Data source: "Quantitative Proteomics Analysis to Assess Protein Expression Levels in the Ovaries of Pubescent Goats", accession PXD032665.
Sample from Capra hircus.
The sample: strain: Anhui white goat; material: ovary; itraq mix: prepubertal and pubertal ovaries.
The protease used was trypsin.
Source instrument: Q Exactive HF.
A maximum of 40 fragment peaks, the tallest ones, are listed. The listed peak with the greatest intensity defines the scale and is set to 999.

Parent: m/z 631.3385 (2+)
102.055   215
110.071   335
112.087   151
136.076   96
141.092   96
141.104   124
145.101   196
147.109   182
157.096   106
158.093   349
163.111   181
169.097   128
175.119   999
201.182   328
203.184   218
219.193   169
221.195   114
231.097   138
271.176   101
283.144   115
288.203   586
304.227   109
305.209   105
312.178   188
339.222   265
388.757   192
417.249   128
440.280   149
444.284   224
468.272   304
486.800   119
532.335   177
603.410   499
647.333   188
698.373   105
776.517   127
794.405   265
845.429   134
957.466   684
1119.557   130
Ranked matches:
* [iTRAQ8plex]-YFTEELR (secure, 98%)
Modified residues: an iTRAQ 8-plex tag on the N-terminus
Elemental formula: C51[13C]7H88N13[15N]O17
Calculated monoisotopic mass: 1260.6657 Da
Intensity explained: 42%
Bond coverage: 5 of 6
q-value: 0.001
Stretches of unproven order: T3-E4
Ion assignments:
102.055 → imm. E
112.087 → imm. R-NH3
136.076 → imm. Y
158.093 → y(1)-NH3
175.119 → y(1)
271.176 → y(2)-NH3
288.203 → y(2)
417.249 → y(3)
440.280 → a(1)
468.272 → b(1)
647.333 → y(5)
698.373 → b(3)-H2O
794.405 → y(6)
845.429 → b(4)